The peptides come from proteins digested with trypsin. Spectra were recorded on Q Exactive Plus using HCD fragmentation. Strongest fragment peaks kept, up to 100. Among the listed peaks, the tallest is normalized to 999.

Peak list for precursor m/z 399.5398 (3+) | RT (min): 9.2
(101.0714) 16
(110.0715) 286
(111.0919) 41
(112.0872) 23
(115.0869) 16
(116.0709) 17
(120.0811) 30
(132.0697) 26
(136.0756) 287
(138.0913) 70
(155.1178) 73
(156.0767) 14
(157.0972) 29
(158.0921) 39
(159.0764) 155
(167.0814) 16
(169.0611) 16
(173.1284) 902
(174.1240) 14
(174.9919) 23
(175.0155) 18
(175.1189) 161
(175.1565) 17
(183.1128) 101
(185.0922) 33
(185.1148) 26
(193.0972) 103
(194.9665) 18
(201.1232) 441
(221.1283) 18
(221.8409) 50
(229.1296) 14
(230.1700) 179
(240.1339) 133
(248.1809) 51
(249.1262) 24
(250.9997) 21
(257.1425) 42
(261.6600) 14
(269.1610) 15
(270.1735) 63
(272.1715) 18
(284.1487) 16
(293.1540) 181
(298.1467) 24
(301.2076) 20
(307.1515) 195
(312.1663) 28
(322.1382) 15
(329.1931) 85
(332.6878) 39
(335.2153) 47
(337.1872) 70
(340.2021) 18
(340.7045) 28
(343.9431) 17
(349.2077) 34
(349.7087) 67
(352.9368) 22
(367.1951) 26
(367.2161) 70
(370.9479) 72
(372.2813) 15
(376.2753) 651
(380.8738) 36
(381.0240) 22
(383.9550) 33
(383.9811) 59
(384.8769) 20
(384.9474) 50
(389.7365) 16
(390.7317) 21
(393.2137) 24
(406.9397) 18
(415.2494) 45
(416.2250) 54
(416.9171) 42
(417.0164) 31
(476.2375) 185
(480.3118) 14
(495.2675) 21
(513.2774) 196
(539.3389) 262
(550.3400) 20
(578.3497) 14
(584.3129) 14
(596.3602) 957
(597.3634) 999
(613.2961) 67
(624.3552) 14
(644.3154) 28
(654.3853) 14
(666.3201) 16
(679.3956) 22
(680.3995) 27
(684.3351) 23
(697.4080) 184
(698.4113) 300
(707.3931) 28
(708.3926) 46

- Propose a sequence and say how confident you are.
  [+229.1629]-MDHAPSPGR, 99%

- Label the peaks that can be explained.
  110.0715  immonium H
112.0872  immonium R-NH3
158.0921  y1-NH3
175.1189  y1
230.1700  cleaved tag
257.1425  y5^2
284.1487  y6-NH3^2
298.1467  b3-H2O^2
307.1515  b3^2
312.1663  y3-NH3
329.1931  y3
416.2250  y4
476.2375  b2
495.2675  y5-H2O
513.2774  y5
584.3129  y6
613.2961  b3
666.3201  b4-H2O
684.3351  b4

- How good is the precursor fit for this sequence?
  Using the theoretical m/z of 399.5396, one obtains an error of +0.4 ppm.

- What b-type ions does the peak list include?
  b2, b3 and b4.

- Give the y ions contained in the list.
  y1, y3, y4, y5 and y6.